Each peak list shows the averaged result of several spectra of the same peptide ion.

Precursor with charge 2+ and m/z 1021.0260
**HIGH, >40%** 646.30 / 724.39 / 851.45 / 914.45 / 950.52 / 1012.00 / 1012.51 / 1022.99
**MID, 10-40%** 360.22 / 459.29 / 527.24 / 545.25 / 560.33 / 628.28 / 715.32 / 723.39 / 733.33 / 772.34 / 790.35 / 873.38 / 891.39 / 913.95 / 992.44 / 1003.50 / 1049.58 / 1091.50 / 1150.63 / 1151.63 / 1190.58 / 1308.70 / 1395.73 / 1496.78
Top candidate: TIDSGATSGTTVVQYTVNVK
How sure: 99%
PTMs: none; Calculated mass: 2040.0375 Da; Explained intensity: 85%; Residues whose order the peaks leave open: T1-I2, D3-A6, N18-K20
Annotated peaks: [(360.22, "y3"), (459.29, "y4"), (527.24, "b6-H2O"), (545.25, "b6"), (560.33, "y5"), (628.28, "b7-H2O"), (646.30, "b7"), (715.32, "b8-H2O"), (723.39, "y6"), (733.33, "b8"), (772.34, "b9-H2O"), (790.35, "b9"), (851.45, "y7"), (873.38, "b10-H2O"), (891.39, "b10"), (913.95, "y18++"), (914.45, "y18++ isotope"), (950.52, "y8"), (992.44, "b11"), (1012.00, "precursor-H2O++"), (1012.51, "precursor-NH3++"), (1049.58, "y9"), (1091.50, "b12"), (1150.63, "y10"), (1151.63, "y10 isotope"), (1190.58, "b13"), (1308.70, "y12"), (1395.73, "y13"), (1496.78, "y14")]

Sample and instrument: Derived from Zea mays. The fragmentation method was CID.